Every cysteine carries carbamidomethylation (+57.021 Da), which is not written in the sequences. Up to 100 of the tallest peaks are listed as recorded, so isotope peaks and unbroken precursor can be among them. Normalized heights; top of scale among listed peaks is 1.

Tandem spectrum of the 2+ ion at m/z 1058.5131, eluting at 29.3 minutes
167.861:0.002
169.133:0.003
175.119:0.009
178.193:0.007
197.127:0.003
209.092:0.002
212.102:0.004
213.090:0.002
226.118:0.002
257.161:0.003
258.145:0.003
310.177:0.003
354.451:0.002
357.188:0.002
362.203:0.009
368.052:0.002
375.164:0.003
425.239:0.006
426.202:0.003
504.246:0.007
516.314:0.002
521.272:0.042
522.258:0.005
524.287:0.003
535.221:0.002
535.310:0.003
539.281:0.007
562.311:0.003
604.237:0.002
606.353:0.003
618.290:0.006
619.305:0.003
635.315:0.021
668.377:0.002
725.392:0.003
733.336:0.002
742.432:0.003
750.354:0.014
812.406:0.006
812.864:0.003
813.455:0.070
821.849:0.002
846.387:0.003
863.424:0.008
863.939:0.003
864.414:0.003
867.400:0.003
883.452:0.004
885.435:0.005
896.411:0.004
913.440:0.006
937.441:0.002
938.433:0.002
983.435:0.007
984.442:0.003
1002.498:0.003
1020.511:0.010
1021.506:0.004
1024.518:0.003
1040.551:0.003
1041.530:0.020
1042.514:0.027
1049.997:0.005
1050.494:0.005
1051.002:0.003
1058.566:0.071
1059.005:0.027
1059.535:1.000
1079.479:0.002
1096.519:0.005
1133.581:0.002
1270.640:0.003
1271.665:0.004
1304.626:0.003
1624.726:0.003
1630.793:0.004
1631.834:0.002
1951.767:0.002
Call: NKNECSLHIHASYSISQK
Certainty: very high, 99%
Modifications: only the fixed ones | Chemical formula: C89H142N28O30S | Precursor error: -2.4 ppm | Intensity explained: 7% | Bond coverage: 11 of 17 | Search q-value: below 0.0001 | Source protein: Sortilin (SORT1, Q99523) | Residues: 454-471 | Organism: Homo sapiens | Neutral mass: 2115.012 Da | Residues the ladder does not order: N1-K2, C5-L7, S14-I15, S16-K18
Ions assigned:
226.118	b2-17
257.161	y2-18
258.145	y2-17
357.188	b3
362.203	y3
562.311	y5
725.392	y6
812.406	y7
812.864	b14-17^2
846.387	b7
883.452	y8
937.441	y16^2
983.435	b8
984.442	b8 isotope
1002.498	y9-18
1020.511	y9
1021.506	y9 isotope
1049.997	precursor-17^2
1050.494	precursor-17^2 isotope
1051.002	precursor-17^2 2nd isotope
1079.479	b9-17
1096.519	b9
1133.581	y10
1270.640	y11
1304.626	b11
1624.726	b14-17
1630.793	y14

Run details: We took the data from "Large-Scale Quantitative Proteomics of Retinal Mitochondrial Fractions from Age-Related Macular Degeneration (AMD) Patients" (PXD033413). The origin of the sample is Homo sapiens. Digestion of the proteins employed trypsin. The instrument was Orbitrap Fusion Lumos.